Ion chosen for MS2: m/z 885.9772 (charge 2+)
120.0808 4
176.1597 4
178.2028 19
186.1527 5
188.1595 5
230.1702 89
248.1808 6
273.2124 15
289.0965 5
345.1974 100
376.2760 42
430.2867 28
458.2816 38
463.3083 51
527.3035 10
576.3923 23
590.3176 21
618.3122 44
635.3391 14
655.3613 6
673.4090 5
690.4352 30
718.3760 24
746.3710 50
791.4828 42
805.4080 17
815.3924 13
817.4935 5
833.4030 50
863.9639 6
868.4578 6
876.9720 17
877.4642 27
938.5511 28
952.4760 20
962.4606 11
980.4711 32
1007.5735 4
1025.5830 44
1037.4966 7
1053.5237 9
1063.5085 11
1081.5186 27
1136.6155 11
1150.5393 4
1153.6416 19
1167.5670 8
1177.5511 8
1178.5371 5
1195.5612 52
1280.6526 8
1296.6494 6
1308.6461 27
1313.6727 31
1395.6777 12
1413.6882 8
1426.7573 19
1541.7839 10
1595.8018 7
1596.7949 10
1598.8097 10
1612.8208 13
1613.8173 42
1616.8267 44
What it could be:
1. [+229.1629]-DIC[+57.0215]QSFTNLSK[+229.1629] (near certain)
Modified residues: a TMT 6/10/11-plex tag on the N-terminus, carbamidomethylation on C3 and a TMT 6/10/11-plex tag on K11 | Precursor mass error: +0.6 ppm | Cleavages seen: 10 of 10 | Order not shown by the fragments: none
Peak assignments:
ion	m/z
y(1) +K[+229.1629]	376.28
y(2) +S	463.31
y(3) +L	576.39
y(4) +N	690.44
y(5) +T	791.48
y(6) +F	938.55
y(7) +S	1025.58
y(8) +Q	1153.64
y(9) +C[+57.0215]	1313.67
y(10) +I	1426.76
b(1) +[+229.1629]-D	345.20
b(2) +I	458.28
b(3) +C[+57.0215]	618.31
b(4) +Q	746.37
b(5) +S	833.40
b(6) +F	980.47
b(7) +T	1081.52
b(8) +N	1195.56
b(9) +L	1308.65
b(10) +S	1395.68
y(4)-NH3	673.41
y(7)-H2O	1007.57
y(8)-NH3	1136.62
y(9)-NH3	1296.65
b(5)-H2O	815.39
b(6)-H2O	962.46
b(7)-H2O	1063.51
b(8)-H2O	1177.55
b(8)-NH3	1178.54
a(2)	430.29
a(3)	590.32
a(4)	718.38
a(5)	805.41
a(6)	952.48
a(7)	1053.52
a(8)	1167.57
a(9)	1280.65
p-H2O^2+	876.97
p-NH3^2+	877.46
internal C[+57.0215]Q	289.10
Imm-F	120.08
whole tag	230.17

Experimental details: This sample is of Mus musculus origin. Experimental condition: run type: fraction series; material: liver; genotype: Hlcs floxed; time: 24 h fasted; tmt mix: eGFP-injected control and iCre-injected Hlcs liver knockout; fraction: 9. Cleavage enzyme: trypsin. The spectra come from Orbitrap Fusion Lumos, and fragmentation was by HCD.